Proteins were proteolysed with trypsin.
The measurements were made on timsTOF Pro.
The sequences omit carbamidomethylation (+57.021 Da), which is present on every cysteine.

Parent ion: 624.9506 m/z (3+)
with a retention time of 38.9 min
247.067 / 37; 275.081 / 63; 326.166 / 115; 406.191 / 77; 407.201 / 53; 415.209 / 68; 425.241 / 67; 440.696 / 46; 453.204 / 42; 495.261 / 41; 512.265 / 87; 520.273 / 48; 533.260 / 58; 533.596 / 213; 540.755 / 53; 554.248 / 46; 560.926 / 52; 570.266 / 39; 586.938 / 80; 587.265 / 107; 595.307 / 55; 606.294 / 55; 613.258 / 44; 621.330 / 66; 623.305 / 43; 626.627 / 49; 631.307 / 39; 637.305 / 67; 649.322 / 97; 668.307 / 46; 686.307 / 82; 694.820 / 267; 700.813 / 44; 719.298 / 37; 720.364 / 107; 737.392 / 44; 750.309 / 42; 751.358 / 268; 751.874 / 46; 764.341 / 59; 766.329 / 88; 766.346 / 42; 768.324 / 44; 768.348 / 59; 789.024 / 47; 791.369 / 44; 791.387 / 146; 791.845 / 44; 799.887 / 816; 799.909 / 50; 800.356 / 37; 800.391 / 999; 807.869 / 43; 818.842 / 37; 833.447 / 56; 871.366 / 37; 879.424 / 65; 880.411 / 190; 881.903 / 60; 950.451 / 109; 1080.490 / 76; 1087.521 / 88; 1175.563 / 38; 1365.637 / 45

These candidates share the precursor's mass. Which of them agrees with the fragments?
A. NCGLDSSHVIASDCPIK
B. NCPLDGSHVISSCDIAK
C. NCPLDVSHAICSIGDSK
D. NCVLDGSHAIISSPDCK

C
Tally of matched b and y ions: 2 for A, 6 for B, 10 for C and 2 for D.

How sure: 99%
Peak identities:
  406.19 y4
  606.29 y6
  766.35 y7
  879.42 y8
  950.45 y9
  1087.52 y10
  637.31 y12^2
  694.82 y13^2
  751.36 y14^2
  799.89 y15^2
  533.60 y15^3
  586.94 y16^3
  275.08 b2
  686.31 y13-NH3^2
  791.39 y15-NH3^2
  768.32 b7-H2O
  453.20 b8-H2O^2
  326.17 internal-PLD
  512.27 internal-PLDVS
  649.32 internal-PLDVSH
  800.39 y15^2 isotope